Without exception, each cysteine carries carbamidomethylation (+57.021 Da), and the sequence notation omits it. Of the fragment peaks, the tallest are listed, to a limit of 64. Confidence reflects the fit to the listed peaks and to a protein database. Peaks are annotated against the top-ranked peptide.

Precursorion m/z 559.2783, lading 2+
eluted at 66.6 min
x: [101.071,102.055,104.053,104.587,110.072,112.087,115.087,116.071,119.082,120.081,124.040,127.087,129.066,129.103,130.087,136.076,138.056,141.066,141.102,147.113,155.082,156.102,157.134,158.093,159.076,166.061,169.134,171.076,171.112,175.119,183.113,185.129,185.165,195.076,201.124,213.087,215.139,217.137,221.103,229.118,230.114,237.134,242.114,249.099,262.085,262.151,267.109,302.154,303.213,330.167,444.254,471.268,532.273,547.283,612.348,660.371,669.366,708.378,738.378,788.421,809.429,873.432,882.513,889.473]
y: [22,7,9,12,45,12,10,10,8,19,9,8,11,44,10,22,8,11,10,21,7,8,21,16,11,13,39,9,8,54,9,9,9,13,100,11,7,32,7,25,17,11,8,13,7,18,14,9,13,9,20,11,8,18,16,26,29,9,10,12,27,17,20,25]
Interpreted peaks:
104.053	imm. M
112.087	imm. R-17
158.093	y1-17
175.119	y1
217.137	a2
302.154	b3
444.254	y4
612.348	y6
669.366	y7
809.429	y9-64
873.432	y9
Ranked matches:
#1 IMGM[Oxidation]GPAPATR (99%)
Modifications: oxidation on M4; Calculated monoisotopic mass: 1116.5420 Da; Intensity explained: 22%; Backbone bonds with an ion: 6 of 10; Observed mass: 1116.542 Da; Order not fixed by the main ion series: I1-M2, P6-A7, P8-T10

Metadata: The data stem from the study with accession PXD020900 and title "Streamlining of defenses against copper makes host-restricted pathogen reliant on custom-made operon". The sample was prepared from Bordetella bronchiseptica. Experimental condition: material: cells; medium: Stainer-Scholte medium. Protein cleavage by trypsin. Instrument = Q Exactive.